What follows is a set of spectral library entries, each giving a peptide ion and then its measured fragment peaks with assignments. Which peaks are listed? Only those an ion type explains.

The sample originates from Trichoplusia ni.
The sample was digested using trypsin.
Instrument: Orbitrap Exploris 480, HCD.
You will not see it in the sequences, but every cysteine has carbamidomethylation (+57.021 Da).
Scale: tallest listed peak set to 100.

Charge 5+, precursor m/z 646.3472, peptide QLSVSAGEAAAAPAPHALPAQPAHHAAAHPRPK
141.102 12 internal-AP-28
143.081 21 internal-AA
159.076 14 internal-SA
169.097 23 internal-AP
173.128 51 internal-LS-28
187.071 31 internal-GE
201.123 29 internal-LS
214.118 21 internal-AAA
214.155 17 a(2)
235.119 21 internal-PH
242.150 17 b(2)
258.109 24 internal-AGE
306.156 12 internal-APH
410.239 18 b(4)-18
419.241 12 internal-PHAL
474.243 13 internal-PAPHA
492.778 16 y(9)^2
497.319 26 y(4)
561.308 14 y(10)^2
587.327 17 internal-PAPHAL
636.347 18 y(18)^3
668.698 80 y(19)^3
705.416 12 y(6)
724.728 100 y(21)^3
748.408 52 y(22)^3
754.375 22 b(8)-18
772.086 83 y(23)^3
776.453 13 y(7)
793.427 91 y(15)^2
795.764 52 y(24)^3
819.444 32 y(25)^3
825.411 12 b(9)-18
843.419 14 b(9)
847.489 26 y(8)
849.969 29 y(16)^2
885.484 37 y(17)^2
984.546 25 y(9)
1002.538 27 y(19)^2
1003.043 44 y(19)^2+i
1086.589 20 y(21)^2
Probability: 99%

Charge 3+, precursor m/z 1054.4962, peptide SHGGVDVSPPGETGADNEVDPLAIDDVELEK
147.113 9 y(1)
183.149 15 internal-PL-28
211.144 11 internal-PL
225.098 22 b(2)
230.077 6 internal-DN
244.092 7 internal-NE
276.155 7 y(2)
282.120 6 b(3)
282.181 11 internal-PLA
326.171 9 internal-DPL
359.118 6 internal-DNE
381.176 12 internal-PPGE
389.239 13 y(3)
397.208 10 internal-DPLA
410.213 6 a(5)
438.209 21 b(5)
482.224 6 internal-PPGET
510.292 7 internal-PLAID
518.281 15 y(4)
535.225 8 b(6)-18
553.237 24 b(6)
617.350 14 y(5)
621.335 24 y(11)^2
624.309 8 a(7)
625.318 9 internal-PLAIDD
634.293 10 b(7)-18
652.305 46 b(7)
711.345 7 a(8)
721.326 46 b(8)-18
739.337 95 b(8)
818.380 6 b(9)-18
836.394 8 b(9)
844.858 7 b(18)-18^2
845.358 10 b(18)-17^2
847.404 34 y(7)
853.866 22 b(18)^2
960.488 41 y(8)
1031.525 47 y(9)
1119.506 22 b(12)
1144.609 12 y(10)
1212.077 17 y(23)^2
1220.556 10 b(13)
1241.662 100 y(11)
1277.571 6 b(14)
1348.611 10 b(15)
1356.688 62 y(12)
1455.756 24 y(13)
1463.646 11 b(16)
1706.720 6 b(18)
1920.816 7 b(20)
Probability: 99%

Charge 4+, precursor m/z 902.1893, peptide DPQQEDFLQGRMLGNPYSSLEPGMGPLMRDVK
129.102 10 y(1)-18
130.086 6 y(1)-17
136.076 6 Imm-Y
147.113 11 y(1)
155.081 7 internal-PG
185.092 24 a(2)
195.076 7 b(2)-18
213.087 13 b(2)
226.118 8 internal-PQ
233.128 10 internal-PY-28
246.181 25 y(2)
261.123 4 internal-PY
323.134 6 b(3)-18
330.145 6 internal-PYS-18
341.145 14 b(3)
348.156 6 internal-PYS
354.177 6 internal-PQQ
458.256 5 y(8)^2
469.203 11 b(4)
598.246 9 b(5)
600.815 61 y(11)^2
656.333 7 y(12)-18^2
677.313 6 internal-PYSSLE
713.273 4 b(6)
808.387 8 b(14)^2
808.902 8 y(15)^2
856.888 7 b(15)-17^2
858.488 13 y(7)
860.335 5 b(7)
865.401 25 b(15)^2
915.509 24 y(8)
938.969 10 y(17)^2
973.432 5 b(8)
1029.970 5 b(18)-18^2
1046.543 7 y(9)
1072.526 6 y(20)-17^2
1089.201 6 y(29)^3
1103.572 13 y(10)
1183.598 5 y(11)-17
1200.622 100 y(11)
1329.663 17 y(12)
1529.771 4 y(14)
1616.808 6 y(15)
1729.796 6 b(15)
Probability: 98%